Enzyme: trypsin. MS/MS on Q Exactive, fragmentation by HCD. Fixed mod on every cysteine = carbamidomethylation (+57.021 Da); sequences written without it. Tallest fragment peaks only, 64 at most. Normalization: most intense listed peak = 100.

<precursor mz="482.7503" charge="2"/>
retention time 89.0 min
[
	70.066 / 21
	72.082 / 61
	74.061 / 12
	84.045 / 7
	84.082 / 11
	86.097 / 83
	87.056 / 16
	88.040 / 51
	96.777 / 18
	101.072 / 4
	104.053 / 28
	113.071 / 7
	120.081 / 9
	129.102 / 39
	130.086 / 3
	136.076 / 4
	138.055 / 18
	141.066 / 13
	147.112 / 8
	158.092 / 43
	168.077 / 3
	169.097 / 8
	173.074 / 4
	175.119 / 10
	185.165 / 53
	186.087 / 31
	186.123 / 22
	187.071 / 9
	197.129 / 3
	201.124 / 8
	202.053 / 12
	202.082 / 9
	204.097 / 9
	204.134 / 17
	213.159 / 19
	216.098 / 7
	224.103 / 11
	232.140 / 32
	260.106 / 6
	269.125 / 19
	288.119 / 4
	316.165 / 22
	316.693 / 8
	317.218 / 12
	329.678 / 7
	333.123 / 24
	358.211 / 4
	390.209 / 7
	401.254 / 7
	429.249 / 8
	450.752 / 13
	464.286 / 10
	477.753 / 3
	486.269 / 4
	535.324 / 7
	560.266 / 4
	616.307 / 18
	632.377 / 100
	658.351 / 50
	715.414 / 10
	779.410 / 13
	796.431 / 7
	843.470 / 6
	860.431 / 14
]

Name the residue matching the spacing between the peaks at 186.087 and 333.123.
Difference 147.036, in line with methionine (M) with oxidation (residue mass 147.035).

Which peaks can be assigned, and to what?
147.112 → y1 +K
204.134 → y2 +G
317.218 → y3 +L
464.286 → y4 +F
535.324 → y5 +A
632.377 → y6 +P
316.693 → y6++
779.410 → y7 +M(ox)
390.209 → y7++
186.087 → b2 +NA
333.123 → b3 +M(ox)
129.102 → y1-H2O
130.086 → y1-NH3
186.123 → y2-H2O
715.414 → y7-CH4SO
358.211 → y7-CH4SO++
168.077 → b2-H2O
269.125 → b3-CH4SO
87.056 → a1
158.092 → a2
450.752 → p-CH4SO++
316.165 → int. PAF
429.249 → int. PAFL
486.269 → int. PAFLG
70.066 → Imm-P
84.082 → Imm-K-NH3
86.097 → Imm-L/I
104.053 → Imm-M
120.081 → Imm-F

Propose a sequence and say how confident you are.
1) NAM(ox)PAFLGK (near certain)